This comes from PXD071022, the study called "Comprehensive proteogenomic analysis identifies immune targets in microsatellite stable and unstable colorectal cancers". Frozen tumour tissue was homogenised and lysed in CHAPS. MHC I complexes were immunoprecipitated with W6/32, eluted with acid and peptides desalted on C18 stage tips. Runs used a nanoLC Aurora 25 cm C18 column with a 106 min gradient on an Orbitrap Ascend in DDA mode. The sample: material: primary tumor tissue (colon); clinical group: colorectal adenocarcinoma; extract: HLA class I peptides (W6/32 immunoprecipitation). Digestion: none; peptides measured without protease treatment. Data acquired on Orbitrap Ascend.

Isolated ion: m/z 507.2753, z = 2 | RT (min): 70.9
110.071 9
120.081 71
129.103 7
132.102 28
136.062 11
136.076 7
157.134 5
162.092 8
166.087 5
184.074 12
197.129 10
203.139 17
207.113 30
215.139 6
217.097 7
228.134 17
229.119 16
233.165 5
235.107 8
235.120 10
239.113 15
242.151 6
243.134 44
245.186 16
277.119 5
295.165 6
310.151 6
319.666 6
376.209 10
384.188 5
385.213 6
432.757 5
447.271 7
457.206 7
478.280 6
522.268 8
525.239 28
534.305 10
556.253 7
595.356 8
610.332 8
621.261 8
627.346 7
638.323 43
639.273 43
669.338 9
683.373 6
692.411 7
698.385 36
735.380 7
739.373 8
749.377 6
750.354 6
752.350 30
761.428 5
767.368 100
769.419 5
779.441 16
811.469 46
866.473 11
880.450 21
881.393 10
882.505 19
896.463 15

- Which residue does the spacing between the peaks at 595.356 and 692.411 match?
  The gap is 97.055, which matches proline (P), residue mass 97.053.

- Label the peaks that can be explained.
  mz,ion
110.07,imm H
120.08,imm F
207.11,a(2)+
217.10,b(2)-H2O+
228.13,y(2)-H2O+
229.12,y(2)-NH3+
235.11,b(2)+
447.27,internal PHLV
478.28,internal HLVQ
556.25,b(5)+
595.36,y(5)+
669.34,b(6)+
692.41,y(6)+
761.43,y(7)-H2O+
779.44,y(7)+
866.47,y(8)+
896.46,b(8)+

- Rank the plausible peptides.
  1. FSSPHLVQV (confidence 99%)

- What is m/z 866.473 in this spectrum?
  You are looking at y(8)+ at m/z 866.473, which corresponds to the last 8 residues (SSPHLVQV), charge 1+.

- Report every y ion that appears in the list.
  y5, y6, y7 and y8.

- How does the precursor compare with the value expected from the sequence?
  Compared with the calculated m/z (507.2744), the error amounts to +1.8 ppm.